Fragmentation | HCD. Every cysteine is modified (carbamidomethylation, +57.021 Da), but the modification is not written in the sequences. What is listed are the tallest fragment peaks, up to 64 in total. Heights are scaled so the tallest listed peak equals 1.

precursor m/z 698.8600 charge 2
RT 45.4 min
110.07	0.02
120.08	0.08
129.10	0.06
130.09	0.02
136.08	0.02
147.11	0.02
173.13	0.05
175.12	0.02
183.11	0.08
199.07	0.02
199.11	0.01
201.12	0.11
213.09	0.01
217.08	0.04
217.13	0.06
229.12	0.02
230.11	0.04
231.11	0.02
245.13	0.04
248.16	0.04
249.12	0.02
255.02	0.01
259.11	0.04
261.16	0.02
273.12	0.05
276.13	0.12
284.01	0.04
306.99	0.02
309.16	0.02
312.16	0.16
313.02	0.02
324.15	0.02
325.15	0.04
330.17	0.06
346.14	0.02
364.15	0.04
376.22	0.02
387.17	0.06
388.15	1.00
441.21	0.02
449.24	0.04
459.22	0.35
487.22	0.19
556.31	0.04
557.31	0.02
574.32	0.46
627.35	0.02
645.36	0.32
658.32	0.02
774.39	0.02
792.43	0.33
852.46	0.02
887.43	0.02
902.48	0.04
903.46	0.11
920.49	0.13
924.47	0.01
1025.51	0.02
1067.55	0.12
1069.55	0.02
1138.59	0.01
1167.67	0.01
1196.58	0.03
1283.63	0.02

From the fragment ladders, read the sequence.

The precursor appears at m/z 698.8600 with charge 2+; its neutral mass is 1395.705 Da.

Reading the y ions from the C-terminus, with water plus a proton (19.018) as the start:
y1 147.11: +128.09 = K
y2 248.16: +101.05 = T
y3 376.22: +128.06 = Q
y5 574.32: +198.10 = a mass that would fit P + T
y6 645.36: +71.04 = A
y7 792.43: +147.07 = F
y8 920.49: +128.06 = Q
y9 1067.55: +147.06 = F
y10 1196.58: +129.03 = E
Difference between MH+ and the last y ion: 200.13 = a mass that would fit L/I + S, or T + V

The b series goes from the N-terminus, and its starting value is a proton (1.007):
b2 201.12: +200.11 = a mass that would fit L/I + S, or T + V
b3 330.17: +129.05 = E

The steps fix [gap 200.11]EFQFA[gap 198.10]QTK, where a mass stands for residues that they leave open.

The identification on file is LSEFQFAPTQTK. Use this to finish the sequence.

200.11 Da is LS, whose residues add up to 200.116.
198.10 Da is PT, whose residues add up to 198.100.
Peptide mass: 1395.703 Da (calculated).

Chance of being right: 99%
Matched peaks:
* 120.08 = imm(F)
* 129.10 = y1-H2O
* 130.09 = y1-NH3
* 147.11 = y1
* 173.13 = a2
* 183.11 = b2-H2O
* 199.07 = internal SE-H2O
* 199.11 = internal PT
* 201.12 = b2
* 217.08 = internal SE
* 230.11 = internal TQ
* 248.16 = y2
* 276.13 = internal FQ
* 312.16 = b3-H2O
* 330.17 = b3
* 346.14 = internal SEF-H2O
* 364.15 = internal SEF
* 376.22 = y3
* 459.22 = b4-H2O
* 556.31 = y5-H2O
* 574.32 = y5
* 627.35 = y6-H2O
* 645.36 = y6
* 792.43 = y7
* 902.48 = y8-H2O
* 903.46 = y8-NH3
* 920.49 = y8
* 1067.55 = y9
* 1196.58 = y10
* 1283.63 = y11